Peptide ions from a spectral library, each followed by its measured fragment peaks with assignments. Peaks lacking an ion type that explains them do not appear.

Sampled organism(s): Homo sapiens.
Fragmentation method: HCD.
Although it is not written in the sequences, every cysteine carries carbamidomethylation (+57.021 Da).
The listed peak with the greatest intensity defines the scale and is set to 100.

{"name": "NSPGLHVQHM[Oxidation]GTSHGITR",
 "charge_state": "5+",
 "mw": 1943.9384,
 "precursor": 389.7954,
 "MZ": [110.072, 174.087, 175.119, 202.081, 259.140, 276.167, 292.169, 308.172, 335.684, 371.513, 405.225, 414.719, 446.272, 456.239, 488.237, 492.910, 524.767, 549.609, 556.768, 583.333, 632.351, 670.359, 828.432],
 "rel": [88, 14, 16, 3, 4, 26, 22, 14, 4, 7, 7, 21, 100, 24, 13, 18, 17, 14, 6, 12, 5, 8, 12],
 "annotation": ["imm H", "a2", "y1", "b2", "y2-NH3", "y2", "y5(2+)", "int. GLH", "y6(2+)", "y10(3+)", "int. PGLH", "y8(2+)", "y4", "y9-CH4SO(2+)", "y9(2+)", "y13(3+)", "y10-CH4SO(2+)", "y15(3+)", "y10(2+)", "y5", "int. PGLHVQ", "y6", "y8"]}
ID confidence: 99%

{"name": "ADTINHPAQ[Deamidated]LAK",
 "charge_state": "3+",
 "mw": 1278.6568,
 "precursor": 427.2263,
 "MZ": [110.072, 129.103, 130.087, 147.113, 159.077, 187.072, 200.140, 201.124, 218.150, 270.111, 288.120, 298.141, 314.688, 329.184, 331.236, 365.194, 383.218, 411.224, 421.225, 431.726, 440.240, 482.261, 488.268, 496.783, 531.318, 538.795, 547.306, 595.815, 604.820, 628.368, 765.431, 879.473],
 "rel": [27, 24, 18, 24, 36, 41, 3, 3, 15, 3, 3, 12, 15, 4, 12, 6, 15, 10, 3, 7, 43, 14, 8, 15, 11, 7, 49, 31, 23, 100, 19, 29],
 "annotation": ["imm H", "y1-H2O", "y1-NH3", "y1", "a2", "b2", "y2-H2O", "y2-NH3", "y2", "b3-H2O", "b3", "int. PAQ[Deamidated]", "y6(2+)", "int. TIN", "y3", "int. INH", "y7(2+)", "int. PAQ[Deamidated]L", "parent-H2O(3+)", "y8-NH3(2+)", "y8(2+)", "int. PAQ[Deamidated]LA", "y9-NH3(2+)", "y9(2+)", "y5", "y10-NH3(2+)", "y10(2+)", "y11-H2O(2+)", "y11(2+)", "y6", "y7", "y8"]}
ID confidence: 99%

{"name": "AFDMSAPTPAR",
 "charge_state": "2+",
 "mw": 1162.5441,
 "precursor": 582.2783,
 "MZ": [120.081, 159.076, 175.119, 191.118, 219.079, 219.113, 263.103, 272.105, 290.116, 326.182, 334.140, 343.208, 465.177, 523.298, 534.200, 541.309, 552.210, 605.241, 612.347, 623.251, 681.364, 699.378, 830.422, 945.449],
 "rel": [22, 2, 9, 37, 3, 19, 6, 2, 2, 3, 48, 12, 2, 7, 2, 100, 3, 6, 38, 6, 2, 45, 20, 24],
 "annotation": ["imm F", "int. SA", "y1", "a2", "int. MS", "b2", "int. FD", "int. MSA-H2O", "int. MSA", "y3-NH3", "b3", "y3", "b4", "y5-H2O", "b5-H2O", "y5", "b5", "b6-H2O", "y6", "b6", "y7-H2O", "y7", "y8", "y9"]}
ID confidence: 98%

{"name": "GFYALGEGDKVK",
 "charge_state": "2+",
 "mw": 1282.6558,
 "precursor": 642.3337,
 "MZ": [120.081, 129.102, 130.086, 136.076, 147.113, 157.133, 177.102, 185.129, 205.096, 207.112, 235.107, 244.128, 246.181, 301.151, 359.120, 368.160, 374.275, 411.201, 423.238, 439.197, 540.292, 546.324, 675.366, 714.382, 715.365, 732.385, 845.472, 916.507, 1079.574],
 "rel": [30, 15, 4, 100, 11, 2, 26, 2, 19, 12, 13, 3, 3, 3, 3, 67, 11, 9, 9, 33, 24, 17, 13, 10, 4, 98, 66, 50, 15],
 "annotation": ["imm F", "y1-H2O", "y1-NH3", "imm Y", "y1", "int. AL-CO", "a2", "int. AL", "b2", "int. YA-CO", "int. YA", "int. DK", "y2", "int. GDK", "int. GEGD", "b3", "y3", "a4", "y8(2+)", "b4", "y10(2+)", "y5", "y6", "y7-H2O", "y7-NH3", "y7", "y8", "y9", "y10"]}
ID confidence: 99%

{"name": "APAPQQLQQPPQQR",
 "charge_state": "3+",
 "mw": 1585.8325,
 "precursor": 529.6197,
 "MZ": [141.103, 169.098, 175.120, 226.119, 240.135, 242.151, 257.126, 264.649, 297.157, 303.178, 313.176, 323.174, 354.177, 370.210, 394.212, 414.213, 425.218, 431.240, 451.233, 465.248, 467.263, 511.263, 522.271, 565.312, 576.279, 593.307, 608.317, 625.344, 635.357, 678.395, 689.366, 706.391, 736.378, 753.403, 817.427, 834.451, 864.438, 881.463, 962.511],
 "rel": [2, 5, 3, 7, 3, 4, 3, 5, 9, 3, 28, 2, 8, 2, 2, 1, 2, 3, 2, 10, 4, 3, 3, 2, 4, 32, 5, 100, 2, 4, 5, 20, 10, 17, 3, 15, 5, 4, 6],
 "annotation": ["a2", "b2", "y1", "int. PQ", "b3", "int. QL", "int. QQ", "y4(2+)", "int. APQ", "y2", "y5(2+)", "int. QPP", "int. PQQ", "int. QQL", "int. PAPQ", "y3-NH3", "int. APQQ", "y3", "int. QQPP", "b5", "int. PQQL", "y4-NH3", "int. PAPQQ", "a6", "b6-NH3", "b6", "y5-NH3", "y5", "int. PAPQQL", "a7", "b7-NH3", "b7", "y6-NH3", "y6", "b8-NH3", "b8", "y7-NH3", "y7", "b9"]}
ID confidence: 98%